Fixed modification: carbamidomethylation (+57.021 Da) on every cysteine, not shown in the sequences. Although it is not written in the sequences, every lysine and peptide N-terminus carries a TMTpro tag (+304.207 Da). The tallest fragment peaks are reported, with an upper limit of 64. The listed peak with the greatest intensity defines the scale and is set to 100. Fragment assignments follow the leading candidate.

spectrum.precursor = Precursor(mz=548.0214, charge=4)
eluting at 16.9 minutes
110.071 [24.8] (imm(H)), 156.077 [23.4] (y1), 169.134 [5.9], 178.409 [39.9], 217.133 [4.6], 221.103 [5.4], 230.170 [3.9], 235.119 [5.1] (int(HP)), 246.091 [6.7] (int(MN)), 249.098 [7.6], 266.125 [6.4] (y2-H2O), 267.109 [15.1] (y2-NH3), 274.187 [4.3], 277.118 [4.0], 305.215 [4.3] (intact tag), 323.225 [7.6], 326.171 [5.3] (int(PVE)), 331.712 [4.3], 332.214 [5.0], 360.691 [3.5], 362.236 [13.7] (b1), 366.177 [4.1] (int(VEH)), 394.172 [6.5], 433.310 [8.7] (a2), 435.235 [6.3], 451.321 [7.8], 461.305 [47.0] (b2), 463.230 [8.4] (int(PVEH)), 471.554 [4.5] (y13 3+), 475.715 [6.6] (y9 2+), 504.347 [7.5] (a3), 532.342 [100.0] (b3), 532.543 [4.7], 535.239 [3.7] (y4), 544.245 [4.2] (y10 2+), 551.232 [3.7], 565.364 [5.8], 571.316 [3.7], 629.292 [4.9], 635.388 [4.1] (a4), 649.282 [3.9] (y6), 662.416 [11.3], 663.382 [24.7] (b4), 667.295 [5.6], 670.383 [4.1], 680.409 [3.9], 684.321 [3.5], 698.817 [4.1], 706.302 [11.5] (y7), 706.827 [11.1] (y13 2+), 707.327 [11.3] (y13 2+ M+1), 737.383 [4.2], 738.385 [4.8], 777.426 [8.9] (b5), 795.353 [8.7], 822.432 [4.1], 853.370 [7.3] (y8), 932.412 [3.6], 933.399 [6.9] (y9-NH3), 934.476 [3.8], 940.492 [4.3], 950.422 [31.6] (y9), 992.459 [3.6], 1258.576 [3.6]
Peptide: GVAMNPVEHPFGGGNHQH (confident)
Calculated monoisotopic mass: 2188.0557 Da | Backbone bonds with an ion: 12 of 17 | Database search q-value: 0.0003 | Species: Homo sapiens | Measured neutral mass: 2188.056 Da

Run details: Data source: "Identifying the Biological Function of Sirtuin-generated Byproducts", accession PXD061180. The sample under study is from Homo sapiens. Conditions of this sample: strain: HCT116; material: cell lysate; extract: soluble fraction after 48-58 °C heat gradient; multiplexed treatments: water control, O-acetyl-ADP-ribose, ADP-ribose, nicotinamide, NAD, AMP (1 mM each). The enzyme used for digestion was trypsin. Acquisition details: instrument Orbitrap Fusion Lumos, fragmentation HCD.